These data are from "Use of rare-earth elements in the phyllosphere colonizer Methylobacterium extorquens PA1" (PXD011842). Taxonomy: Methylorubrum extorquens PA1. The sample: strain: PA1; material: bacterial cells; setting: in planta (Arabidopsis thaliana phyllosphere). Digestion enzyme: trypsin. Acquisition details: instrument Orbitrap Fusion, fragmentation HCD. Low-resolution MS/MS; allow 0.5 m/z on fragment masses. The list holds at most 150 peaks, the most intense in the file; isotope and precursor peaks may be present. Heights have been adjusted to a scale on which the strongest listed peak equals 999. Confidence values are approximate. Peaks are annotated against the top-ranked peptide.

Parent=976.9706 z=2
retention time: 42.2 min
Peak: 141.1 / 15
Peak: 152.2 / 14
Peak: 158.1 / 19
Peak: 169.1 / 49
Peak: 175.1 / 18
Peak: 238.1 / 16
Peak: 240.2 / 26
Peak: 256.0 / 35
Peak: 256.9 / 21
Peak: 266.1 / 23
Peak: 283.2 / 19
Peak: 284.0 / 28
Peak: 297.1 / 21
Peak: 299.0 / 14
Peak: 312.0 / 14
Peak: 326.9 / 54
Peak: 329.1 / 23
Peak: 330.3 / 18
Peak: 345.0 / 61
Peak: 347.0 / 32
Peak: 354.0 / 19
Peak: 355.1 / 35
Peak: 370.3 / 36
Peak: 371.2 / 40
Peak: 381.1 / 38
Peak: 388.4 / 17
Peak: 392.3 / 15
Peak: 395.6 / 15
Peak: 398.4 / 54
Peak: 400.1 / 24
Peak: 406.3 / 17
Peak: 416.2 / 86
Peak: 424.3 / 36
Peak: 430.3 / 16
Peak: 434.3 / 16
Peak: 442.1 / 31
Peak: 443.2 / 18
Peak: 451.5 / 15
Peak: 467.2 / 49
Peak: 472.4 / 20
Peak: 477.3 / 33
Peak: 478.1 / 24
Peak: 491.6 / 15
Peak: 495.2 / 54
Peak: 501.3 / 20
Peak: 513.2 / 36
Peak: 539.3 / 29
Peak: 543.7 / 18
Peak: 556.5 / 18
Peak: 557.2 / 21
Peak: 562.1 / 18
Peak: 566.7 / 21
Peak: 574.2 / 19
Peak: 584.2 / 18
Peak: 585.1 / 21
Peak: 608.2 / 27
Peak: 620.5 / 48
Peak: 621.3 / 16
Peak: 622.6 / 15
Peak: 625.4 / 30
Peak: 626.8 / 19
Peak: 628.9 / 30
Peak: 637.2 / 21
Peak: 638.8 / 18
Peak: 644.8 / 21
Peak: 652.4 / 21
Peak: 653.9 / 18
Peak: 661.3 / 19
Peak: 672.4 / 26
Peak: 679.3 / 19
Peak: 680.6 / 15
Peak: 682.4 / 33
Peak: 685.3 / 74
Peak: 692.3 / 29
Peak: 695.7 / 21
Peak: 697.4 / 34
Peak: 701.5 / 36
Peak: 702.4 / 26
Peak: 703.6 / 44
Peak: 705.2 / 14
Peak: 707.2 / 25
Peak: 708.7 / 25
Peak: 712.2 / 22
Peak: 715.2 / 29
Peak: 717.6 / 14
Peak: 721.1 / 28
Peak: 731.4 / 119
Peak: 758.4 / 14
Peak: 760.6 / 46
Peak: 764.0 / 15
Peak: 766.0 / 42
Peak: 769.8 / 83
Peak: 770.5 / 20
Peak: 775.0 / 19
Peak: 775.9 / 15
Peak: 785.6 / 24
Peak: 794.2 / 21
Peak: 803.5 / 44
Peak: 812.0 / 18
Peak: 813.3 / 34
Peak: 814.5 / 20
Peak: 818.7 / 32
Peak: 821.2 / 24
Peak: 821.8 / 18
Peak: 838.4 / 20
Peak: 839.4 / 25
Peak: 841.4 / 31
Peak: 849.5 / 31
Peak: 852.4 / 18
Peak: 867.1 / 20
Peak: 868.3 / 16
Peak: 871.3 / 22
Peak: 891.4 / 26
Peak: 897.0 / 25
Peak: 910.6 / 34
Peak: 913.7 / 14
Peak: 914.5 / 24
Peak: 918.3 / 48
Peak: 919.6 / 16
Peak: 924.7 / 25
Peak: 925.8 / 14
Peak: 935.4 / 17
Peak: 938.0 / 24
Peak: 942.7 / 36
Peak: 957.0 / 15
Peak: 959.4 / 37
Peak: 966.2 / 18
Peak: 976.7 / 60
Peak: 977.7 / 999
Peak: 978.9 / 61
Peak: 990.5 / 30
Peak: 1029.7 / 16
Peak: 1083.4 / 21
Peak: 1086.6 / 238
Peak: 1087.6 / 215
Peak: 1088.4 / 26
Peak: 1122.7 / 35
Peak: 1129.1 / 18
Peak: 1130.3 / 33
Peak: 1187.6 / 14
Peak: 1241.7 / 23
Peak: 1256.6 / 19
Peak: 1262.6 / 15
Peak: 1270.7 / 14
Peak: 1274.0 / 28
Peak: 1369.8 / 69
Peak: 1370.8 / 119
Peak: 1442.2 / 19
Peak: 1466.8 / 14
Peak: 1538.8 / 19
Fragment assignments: 175.1 y1+; 347.0 y3+; 574.2 y5+; 803.5 y8+; 918.3 y9+; 1086.6 y11+; 1369.8 y14+; 685.3 y14++; 721.1 y15++; 769.8 y16++; 345.0 b4+; 416.2 b5+; 513.2 b6+; 584.2 b7+; 849.5 b10-H2O+
Peptide call: AASDAPAPSVPADTGAVQGDR
Match confidence: very high
Also possible: none
Modifications: none
Elemental formula: C80H129N25O32
Mass error: +1.6 ppm
Order taken from the database: A1-D4, P8-V10, P11-A12, T14-A16, V17-Q18, G19-D20